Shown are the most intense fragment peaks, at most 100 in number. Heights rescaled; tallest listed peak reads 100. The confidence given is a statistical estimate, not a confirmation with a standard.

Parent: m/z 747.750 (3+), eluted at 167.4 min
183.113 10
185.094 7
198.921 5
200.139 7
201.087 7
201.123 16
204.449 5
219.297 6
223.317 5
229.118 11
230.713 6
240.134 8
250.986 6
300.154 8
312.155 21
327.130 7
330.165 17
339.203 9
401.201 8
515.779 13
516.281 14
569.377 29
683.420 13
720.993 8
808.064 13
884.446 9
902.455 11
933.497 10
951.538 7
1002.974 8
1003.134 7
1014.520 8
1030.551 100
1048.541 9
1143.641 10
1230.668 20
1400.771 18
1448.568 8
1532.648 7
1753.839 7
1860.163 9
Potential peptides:
1. LSELAEVVGLSIPSVSERLDK (0.90)
PTMs: none; Elemental formula: C98H169N25O34; Theoretical neutral mass: 2240.2264 Da; Matched intensity: 57%; Backbone bonds with an ion: 7 of 20; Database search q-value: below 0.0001; Precursor neutral mass: 2240.228 Da; Order taken from the database: L1-S2, L4-V8, G9-L10, S14-K21
Interpreted peaks: y9 (1030.551), b3-18 (312.155), y11 (1230.668), y13 (1400.771), b3 (330.165), b2 (201.123), y9^2 iso1 (516.281), y9^2 (515.779), int. EV (229.118), y8 (933.497), b2-18 (183.113), y10 (1143.641), int. SELA (401.201), int. AEV (300.154), int. PS (185.094), int. AE (201.087)

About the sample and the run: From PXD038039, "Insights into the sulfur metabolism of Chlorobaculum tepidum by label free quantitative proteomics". Biological source: Chlorobaculum tepidum TLS. Experimental condition: material: whole cell lysate; time: 40 hours post incubation. Proteolytic enzyme: trypsin. MS2 fragmentation method: HCD.